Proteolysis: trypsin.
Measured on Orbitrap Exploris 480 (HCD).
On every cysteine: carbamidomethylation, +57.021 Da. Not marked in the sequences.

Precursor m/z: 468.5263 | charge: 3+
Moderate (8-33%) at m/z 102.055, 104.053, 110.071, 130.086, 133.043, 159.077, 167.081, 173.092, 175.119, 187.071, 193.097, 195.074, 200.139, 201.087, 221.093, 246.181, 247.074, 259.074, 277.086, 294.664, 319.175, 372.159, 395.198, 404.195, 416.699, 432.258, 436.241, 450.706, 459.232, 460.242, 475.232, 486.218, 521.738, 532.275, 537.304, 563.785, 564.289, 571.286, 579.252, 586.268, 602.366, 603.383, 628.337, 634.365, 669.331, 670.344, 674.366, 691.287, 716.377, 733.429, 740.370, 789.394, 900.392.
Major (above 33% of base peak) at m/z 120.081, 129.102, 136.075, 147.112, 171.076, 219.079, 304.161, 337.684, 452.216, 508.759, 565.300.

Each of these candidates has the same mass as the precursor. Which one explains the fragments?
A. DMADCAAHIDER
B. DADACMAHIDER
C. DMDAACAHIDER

C.

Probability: 0.99
Peaks accounted for: 102.055 -> E immonium, 104.053 -> M immonium, 110.071 -> H immonium, 133.043 -> C(cam) immonium, 175.119 -> y1, 219.079 -> a2, 247.074 -> b2, 304.161 -> y2, 450.706 -> y7++, 486.218 -> y8++, 521.738 -> y9++, 532.275 -> y4, 579.252 -> y10++, 669.331 -> y5, 740.370 -> y6, 900.392 -> y7